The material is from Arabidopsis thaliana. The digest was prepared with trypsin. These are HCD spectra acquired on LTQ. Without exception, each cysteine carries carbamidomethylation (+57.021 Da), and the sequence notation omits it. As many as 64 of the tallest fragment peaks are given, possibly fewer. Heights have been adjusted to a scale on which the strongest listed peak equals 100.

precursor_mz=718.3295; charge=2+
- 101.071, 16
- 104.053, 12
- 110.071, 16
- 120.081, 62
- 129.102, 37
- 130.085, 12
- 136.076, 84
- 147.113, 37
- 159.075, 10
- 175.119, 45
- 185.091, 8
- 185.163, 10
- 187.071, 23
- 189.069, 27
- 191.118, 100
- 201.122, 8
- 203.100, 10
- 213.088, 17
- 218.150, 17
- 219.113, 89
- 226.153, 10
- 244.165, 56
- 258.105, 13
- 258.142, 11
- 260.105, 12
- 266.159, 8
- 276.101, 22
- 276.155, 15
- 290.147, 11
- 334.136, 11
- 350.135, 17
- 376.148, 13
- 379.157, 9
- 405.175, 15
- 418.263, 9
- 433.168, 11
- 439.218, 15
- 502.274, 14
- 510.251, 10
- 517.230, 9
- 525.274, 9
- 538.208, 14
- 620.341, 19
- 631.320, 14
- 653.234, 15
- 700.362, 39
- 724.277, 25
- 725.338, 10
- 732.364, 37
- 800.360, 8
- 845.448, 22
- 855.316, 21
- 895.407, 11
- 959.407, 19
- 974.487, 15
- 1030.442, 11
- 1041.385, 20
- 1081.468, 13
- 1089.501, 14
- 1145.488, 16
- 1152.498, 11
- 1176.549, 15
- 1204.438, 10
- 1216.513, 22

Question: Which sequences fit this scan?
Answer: MGASDELTEQQAR, probability 99%

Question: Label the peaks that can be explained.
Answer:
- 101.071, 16 Q immonium
- 104.053, 12 M immonium
- 110.071, 16 ?
- 120.081, 62 ?
- 129.102, 37 ?
- 130.085, 12 ?
- 136.076, 84 ?
- 147.113, 37 ?
- 159.075, 10 ?
- 175.119, 45 y1
- 185.091, 8 ?
- 185.163, 10 ?
- 187.071, 23 ?
- 189.069, 27 b2
- 191.118, 100 ?
- 201.122, 8 ?
- 203.100, 10 ?
- 213.088, 17 ?
- 218.150, 17 ?
- 219.113, 89 ?
- 226.153, 10 ?
- 244.165, 56 ?
- 258.105, 13 ?
- 258.142, 11 ?
- 260.105, 12 b3
- 266.159, 8 ?
- 276.101, 22 ?
- 276.155, 15 ?
- 290.147, 11 ?
- 334.136, 11 ?
- 350.135, 17 ?
- 376.148, 13 ?
- 379.157, 9 ?
- 405.175, 15 ?
- 418.263, 9 ?
- 433.168, 11 ?
- 439.218, 15 ?
- 502.274, 14 y4
- 510.251, 10 ?
- 517.230, 9 ?
- 525.274, 9 ?
- 538.208, 14 ?
- 620.341, 19 ?
- 631.320, 14 y5
- 653.234, 15 ?
- 700.362, 39 ?
- 724.277, 25 ?
- 725.338, 10 ?
- 732.364, 37 y6
- 800.360, 8 ?
- 845.448, 22 y7
- 855.316, 21 ?
- 895.407, 11 ?
- 959.407, 19 ?
- 974.487, 15 y8
- 1030.442, 11 ?
- 1041.385, 20 ?
- 1081.468, 13 ?
- 1089.501, 14 ?
- 1145.488, 16 ?
- 1152.498, 11 ?
- 1176.549, 15 y10
- 1204.438, 10 ?
- 1216.513, 22 ?